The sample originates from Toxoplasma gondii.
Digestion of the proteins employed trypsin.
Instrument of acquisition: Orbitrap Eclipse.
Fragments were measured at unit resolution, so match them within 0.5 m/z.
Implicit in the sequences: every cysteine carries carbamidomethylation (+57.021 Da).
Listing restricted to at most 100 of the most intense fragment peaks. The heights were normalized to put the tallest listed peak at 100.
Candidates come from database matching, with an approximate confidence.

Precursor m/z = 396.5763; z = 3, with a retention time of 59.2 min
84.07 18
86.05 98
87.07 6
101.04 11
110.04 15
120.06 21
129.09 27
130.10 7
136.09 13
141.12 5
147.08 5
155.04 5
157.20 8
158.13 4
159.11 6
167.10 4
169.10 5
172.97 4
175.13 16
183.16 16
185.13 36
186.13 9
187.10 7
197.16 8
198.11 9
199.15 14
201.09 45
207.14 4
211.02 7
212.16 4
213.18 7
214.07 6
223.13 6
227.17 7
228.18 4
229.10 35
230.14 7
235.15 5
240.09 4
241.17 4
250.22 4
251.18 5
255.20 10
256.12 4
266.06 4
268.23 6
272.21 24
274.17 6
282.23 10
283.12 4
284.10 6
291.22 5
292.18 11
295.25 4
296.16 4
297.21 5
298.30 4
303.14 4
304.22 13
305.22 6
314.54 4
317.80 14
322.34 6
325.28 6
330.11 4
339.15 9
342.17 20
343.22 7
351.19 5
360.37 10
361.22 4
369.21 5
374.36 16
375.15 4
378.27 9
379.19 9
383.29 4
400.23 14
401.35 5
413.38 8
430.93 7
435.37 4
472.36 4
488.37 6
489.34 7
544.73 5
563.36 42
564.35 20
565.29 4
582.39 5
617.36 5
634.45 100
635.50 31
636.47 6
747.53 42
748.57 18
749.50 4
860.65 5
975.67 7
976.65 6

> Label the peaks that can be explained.
y1 175.13 | y2 272.21 | y3 400.23 | y4 563.36 | y4++ 282.23 | y5 634.45 | y5++ 317.80 | y6 747.53 | y6++ 374.36 | y7 860.65 | y7++ 430.93 | y8 975.67 | y8++ 488.37 | b2 213.18 | y1-H2O 157.20 | y2-NH3 255.20 | y3-NH3 383.29 | b6-H2O++ 304.22 | a2 185.13 | imm. L/I 86.05 | imm. Y 136.09 | y3 iso1 401.35 | y4 iso1 564.35 | y5 iso1 635.50 | y6 iso1 748.57 | y8 iso1 976.65

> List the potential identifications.
VLDLLAYKPR - 0.99

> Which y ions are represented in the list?
y1, y2, y3, y4, y5, y6, y7 and y8.

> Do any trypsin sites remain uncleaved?
No site was missed.